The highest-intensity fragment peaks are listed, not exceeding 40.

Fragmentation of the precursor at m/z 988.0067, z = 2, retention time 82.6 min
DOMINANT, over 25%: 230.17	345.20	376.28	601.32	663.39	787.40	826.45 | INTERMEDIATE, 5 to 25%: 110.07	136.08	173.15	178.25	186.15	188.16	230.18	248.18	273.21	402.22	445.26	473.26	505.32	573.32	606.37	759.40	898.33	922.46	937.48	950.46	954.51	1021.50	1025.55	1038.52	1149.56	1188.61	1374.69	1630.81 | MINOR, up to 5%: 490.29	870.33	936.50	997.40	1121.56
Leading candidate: [+229.1629]-N[+0.9840]GAQWYAQYGTEK[+229.1629], probability 99%
Modifications: a TMT 6/10/11-plex tag on the N-terminus, deamidation on N1 and a TMT 6/10/11-plex tag on K13; Chemical formula: C84[13C]8H133N19[15N]2O27; Theoretical neutral mass: 1973.9889 Da; Matched intensity: 83%; Bonds covered: 12 of 12; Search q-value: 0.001; Protein match: NADH dehydrogenase (Quinone) (Dhaf_1397, B8FNS8); Taxon: Desulfitobacterium hafniense; Observed mass: 1973.999 Da
Ion assignments: 136.08 = imm. Y; 230.17 = cleaved tag; 345.20 = b1; 376.28 = y1; 402.22 = b2; 445.26 = a3; 473.26 = b3; 505.32 = y2; 573.32 = a4; 601.32 = b4; 606.37 = y3; 663.39 = y4; 759.40 = a5; 787.40 = b5; 826.45 = y5; 922.46 = a6; 936.50 = y6-18; 937.48 = y6-17; 950.46 = b6; 954.51 = y6; 1021.50 = b7; 1025.55 = y7; 1121.56 = a8; 1149.56 = b8; 1188.61 = y8; 1374.69 = y9; 1630.81 = y12

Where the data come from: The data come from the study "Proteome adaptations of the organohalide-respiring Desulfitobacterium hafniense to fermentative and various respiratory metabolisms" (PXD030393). Material from Desulfitobacterium hafniense DCB-2 was analysed. Experimental condition: strain: DCB-2; material: cells; extract: OFF-Gel peptide fraction; fraction: 01. Protease: trypsin. Peptides were fragmented with HCD and the spectra were recorded on Orbitrap Fusion Lumos.